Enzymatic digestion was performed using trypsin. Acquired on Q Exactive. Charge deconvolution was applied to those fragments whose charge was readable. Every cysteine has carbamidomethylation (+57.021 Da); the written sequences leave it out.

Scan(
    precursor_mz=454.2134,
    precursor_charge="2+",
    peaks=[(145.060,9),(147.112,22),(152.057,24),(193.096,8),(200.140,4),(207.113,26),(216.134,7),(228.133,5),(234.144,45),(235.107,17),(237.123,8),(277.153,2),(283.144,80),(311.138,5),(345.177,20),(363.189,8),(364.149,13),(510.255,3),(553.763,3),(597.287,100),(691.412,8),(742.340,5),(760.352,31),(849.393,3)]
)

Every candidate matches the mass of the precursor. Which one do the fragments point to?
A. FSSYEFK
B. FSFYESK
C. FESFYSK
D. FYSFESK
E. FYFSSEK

D fits best. For the b and y ions, the match counts are 3 for A, 5 for B, 4 for C, 7 for D and 5 for E.

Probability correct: 0.99
Fragment matches: 147.112: y(1) | 234.144: y(2) | 363.189: y(3) | 510.255: y(4) | 597.287: y(5) | 760.352: y(6) | 311.138: b(2) | 216.134: y(2)-H2O | 345.177: y(3)-H2O | 742.340: y(6)-H2O | 283.144: a(2) | 207.113: int. SF-CO | 235.107: int. SF | 364.149: int. SFE